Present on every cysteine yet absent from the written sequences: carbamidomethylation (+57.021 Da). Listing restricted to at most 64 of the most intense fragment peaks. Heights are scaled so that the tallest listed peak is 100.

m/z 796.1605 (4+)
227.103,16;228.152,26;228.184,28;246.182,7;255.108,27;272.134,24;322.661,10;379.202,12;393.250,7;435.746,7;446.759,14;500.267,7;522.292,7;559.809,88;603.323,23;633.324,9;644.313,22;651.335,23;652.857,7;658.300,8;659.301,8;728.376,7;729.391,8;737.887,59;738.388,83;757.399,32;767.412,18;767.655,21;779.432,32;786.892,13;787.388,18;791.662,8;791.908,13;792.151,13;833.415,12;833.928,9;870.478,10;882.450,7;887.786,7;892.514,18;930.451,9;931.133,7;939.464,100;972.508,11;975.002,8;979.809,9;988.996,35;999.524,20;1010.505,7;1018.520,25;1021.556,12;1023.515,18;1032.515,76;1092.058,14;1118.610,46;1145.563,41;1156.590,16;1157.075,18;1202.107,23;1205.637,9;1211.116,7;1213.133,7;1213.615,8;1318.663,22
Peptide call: DRPFQLLEFYAREPDVSPEIKEEFVK
Assignment confidence: very strong
Monoisotopic mass: 3180.6132 Da
Error: -0.1 ppm
Bonds covered: 17 of 25
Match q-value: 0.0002
Peak annotations:
227.10 → int. EP
246.18 → y2
255.11 → b2-NH3
272.13 → b2
322.66 → b5 2+
379.20 → b6 2+
393.25 → y3
435.75 → b7 2+
446.76 → y7 2+
500.27 → b8 2+
522.29 → y4
559.81 → y9 2+
603.32 → y10 2+
633.32 → y5-H2O
644.31 → b5
651.34 → y5
652.86 → y11 2+
728.38 → y18 3+
757.40 → b6
779.43 → y6
791.66 → p-H2O 4+
791.91 → p-NH3 4+
833.42 → b13 2+
870.48 → b7
892.51 → y7
930.45 → b23 3+
939.46 → b15 2+
989.00 → b16 2+
999.52 → b8
1018.52 → y17 2+
1021.56 → y8
1023.52 → b17-H2O 2+
1032.52 → b17 2+
1092.06 → y18 2+
1118.61 → y9
1145.56 → b19 2+
1156.59 → y19 2+
1202.11 → b20 2+
1205.64 → y10
1213.13 → y20 2+

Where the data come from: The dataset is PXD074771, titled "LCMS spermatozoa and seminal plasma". The specimen is from Equus caballus. Peptides were generated by digestion with trypsin. The spectra come from Q Exactive HF, and fragmentation was by HCD.